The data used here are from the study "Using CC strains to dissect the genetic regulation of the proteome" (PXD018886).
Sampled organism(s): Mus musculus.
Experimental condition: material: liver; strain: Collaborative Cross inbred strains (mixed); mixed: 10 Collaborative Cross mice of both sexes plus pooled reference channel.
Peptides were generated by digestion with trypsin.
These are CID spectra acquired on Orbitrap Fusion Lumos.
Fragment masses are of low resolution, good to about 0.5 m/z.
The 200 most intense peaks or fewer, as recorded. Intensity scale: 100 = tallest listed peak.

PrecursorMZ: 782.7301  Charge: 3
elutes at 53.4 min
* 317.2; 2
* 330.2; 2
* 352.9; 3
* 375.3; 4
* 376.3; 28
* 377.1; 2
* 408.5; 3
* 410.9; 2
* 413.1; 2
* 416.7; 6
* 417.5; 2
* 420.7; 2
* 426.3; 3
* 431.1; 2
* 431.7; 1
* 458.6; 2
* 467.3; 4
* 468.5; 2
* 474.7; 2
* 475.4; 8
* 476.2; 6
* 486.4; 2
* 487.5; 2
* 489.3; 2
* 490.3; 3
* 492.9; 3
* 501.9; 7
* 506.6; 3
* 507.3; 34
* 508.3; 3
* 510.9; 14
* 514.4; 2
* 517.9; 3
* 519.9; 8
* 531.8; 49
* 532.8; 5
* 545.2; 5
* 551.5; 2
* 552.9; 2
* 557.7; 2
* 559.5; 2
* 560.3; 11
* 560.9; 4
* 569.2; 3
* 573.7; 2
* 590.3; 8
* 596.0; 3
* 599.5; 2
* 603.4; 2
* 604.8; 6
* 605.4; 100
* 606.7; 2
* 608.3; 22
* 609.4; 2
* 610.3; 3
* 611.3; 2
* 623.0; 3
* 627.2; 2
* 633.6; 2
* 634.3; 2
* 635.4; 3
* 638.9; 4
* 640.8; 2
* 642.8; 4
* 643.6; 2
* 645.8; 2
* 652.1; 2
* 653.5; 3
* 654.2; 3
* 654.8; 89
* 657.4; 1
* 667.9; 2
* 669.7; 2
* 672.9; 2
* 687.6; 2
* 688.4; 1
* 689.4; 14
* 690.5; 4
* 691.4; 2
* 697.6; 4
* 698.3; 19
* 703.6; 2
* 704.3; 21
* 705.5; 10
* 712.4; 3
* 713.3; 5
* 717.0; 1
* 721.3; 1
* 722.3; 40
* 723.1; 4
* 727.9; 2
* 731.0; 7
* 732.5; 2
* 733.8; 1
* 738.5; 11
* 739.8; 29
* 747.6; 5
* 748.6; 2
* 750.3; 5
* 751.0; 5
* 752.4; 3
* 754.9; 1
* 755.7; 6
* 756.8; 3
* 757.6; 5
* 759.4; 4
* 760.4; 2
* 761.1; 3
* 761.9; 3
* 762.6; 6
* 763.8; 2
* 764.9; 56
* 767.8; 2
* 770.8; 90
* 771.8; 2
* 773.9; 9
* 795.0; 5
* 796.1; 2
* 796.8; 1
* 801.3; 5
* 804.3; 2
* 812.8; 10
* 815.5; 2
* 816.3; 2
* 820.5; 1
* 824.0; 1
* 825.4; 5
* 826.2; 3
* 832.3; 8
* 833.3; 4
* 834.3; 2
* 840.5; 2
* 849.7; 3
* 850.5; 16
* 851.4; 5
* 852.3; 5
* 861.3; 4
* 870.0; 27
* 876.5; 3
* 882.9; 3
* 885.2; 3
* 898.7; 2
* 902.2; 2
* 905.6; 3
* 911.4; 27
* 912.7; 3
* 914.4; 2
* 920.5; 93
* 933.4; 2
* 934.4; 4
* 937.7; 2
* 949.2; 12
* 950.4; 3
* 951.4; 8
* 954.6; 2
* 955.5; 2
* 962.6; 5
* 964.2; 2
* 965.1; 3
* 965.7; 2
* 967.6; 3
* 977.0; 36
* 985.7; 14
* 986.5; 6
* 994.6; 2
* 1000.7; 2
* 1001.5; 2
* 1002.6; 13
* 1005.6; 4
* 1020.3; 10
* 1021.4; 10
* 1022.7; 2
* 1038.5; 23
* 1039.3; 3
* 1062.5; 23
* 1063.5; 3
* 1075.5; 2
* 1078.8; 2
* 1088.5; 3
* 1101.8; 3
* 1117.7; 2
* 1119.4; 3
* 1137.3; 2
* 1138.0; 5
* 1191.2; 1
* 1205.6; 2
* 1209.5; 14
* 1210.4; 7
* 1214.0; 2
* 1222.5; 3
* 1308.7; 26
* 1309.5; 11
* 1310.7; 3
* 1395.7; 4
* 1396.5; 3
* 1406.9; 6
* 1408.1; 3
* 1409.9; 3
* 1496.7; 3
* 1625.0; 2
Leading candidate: (+229.16)-GEAGEM(+15.99)ELFVSTQNTMK(+229.16)
Confidence in the match: very high
Mods: a TMT 6/10/11-plex tag on the N-terminus, oxidation on M6 and a TMT 6/10/11-plex tag on K17; Chemical formula: C94[13C]8H166N22[15N]2O34S2; Theoretical neutral mass: 2345.1649 Da; Precursor mass error: +1.5 ppm; Cleavages seen: 10 of 16; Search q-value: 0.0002; Organism: Mus musculus; Measured neutral mass: 2345.168 Da; Residues the ladder does not order: G1-E7
Fragment assignments: 376.3 (y1); 507.3 (y2); 608.3 (y3); 722.3 (y4); 850.5 (y5); 951.4 (y6); 1038.5 (y7); 519.9 (y7^2); 642.8 (y9^2); 475.4 (b7^2); 1062.5 (b8); 531.8 (b8^2); 1209.5 (b9); 605.4 (b9^2); 1308.7 (b10); 654.8 (b10^2); 1395.7 (b11); 698.3 (b11^2); 1496.7 (b12); 812.8 (b13^2); 870.0 (b14^2); 920.5 (b15^2); 490.3 (y2-NH3); 590.3 (y3-H2O); 704.3 (y4-H2O); 560.3 (y8-H2O^2); 689.4 (b11-H2O^2); 739.8 (b12-H2O^2); 911.4 (b15-H2O^2); 977.0 (b16-H2O^2); 508.3 (y2 13C); 609.4 (y3 13C); 705.5 (y4-H2O 13C); 723.1 (y4 13C); 851.4 (y5 13C); 1039.3 (y7 13C); 1063.5 (b8 13C); 1210.4 (b9 13C); 1309.5 (b10 13C); 1396.5 (b11 13C)